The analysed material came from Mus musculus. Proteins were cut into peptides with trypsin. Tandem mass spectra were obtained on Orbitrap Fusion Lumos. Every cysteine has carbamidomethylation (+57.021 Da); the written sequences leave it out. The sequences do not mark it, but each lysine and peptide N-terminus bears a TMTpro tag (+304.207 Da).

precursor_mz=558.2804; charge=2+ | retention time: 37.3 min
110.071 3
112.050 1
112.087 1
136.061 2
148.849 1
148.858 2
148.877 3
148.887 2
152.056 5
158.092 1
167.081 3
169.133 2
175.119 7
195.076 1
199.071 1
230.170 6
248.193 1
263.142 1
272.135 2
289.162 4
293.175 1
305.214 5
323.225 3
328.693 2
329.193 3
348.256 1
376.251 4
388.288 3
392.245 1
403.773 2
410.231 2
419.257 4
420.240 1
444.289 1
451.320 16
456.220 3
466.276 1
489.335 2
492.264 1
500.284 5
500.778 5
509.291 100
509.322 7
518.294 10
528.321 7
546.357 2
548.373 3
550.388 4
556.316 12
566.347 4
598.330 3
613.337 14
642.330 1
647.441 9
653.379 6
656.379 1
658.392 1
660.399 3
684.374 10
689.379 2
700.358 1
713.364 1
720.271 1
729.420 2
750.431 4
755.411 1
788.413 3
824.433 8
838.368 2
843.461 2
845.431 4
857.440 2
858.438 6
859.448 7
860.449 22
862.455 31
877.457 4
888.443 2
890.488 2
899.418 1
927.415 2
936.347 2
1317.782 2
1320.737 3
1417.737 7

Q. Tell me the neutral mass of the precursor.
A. 1114.546 Da [(m/z − 1.00728) × 2].

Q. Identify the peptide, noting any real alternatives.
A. ALGNS(ph)NR (confidence 99%)

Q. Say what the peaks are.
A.
y1+: 175.119
y2+: 289.162
b1+: 376.251
b2+: 489.335
b3+: 546.357
b4+: 660.399
y1-NH3+: 158.092
y2-NH3+: 272.135
y6-H3PO4+: 642.330
b5-H3PO4+: 729.420
b6-H3PO4+: 843.461
a1+: 348.256
prec-H3PO4++: 509.291
Imm-R-NH3: 112.087
tag ion: 305.214

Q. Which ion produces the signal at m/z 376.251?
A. m/z 376.251 is b1+: the first residue (A), charge 1+.

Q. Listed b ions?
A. b1, b2, b3 and b4.

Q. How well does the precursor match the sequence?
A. The m/z should be 558.2801 in theory, so the error is +0.5 ppm.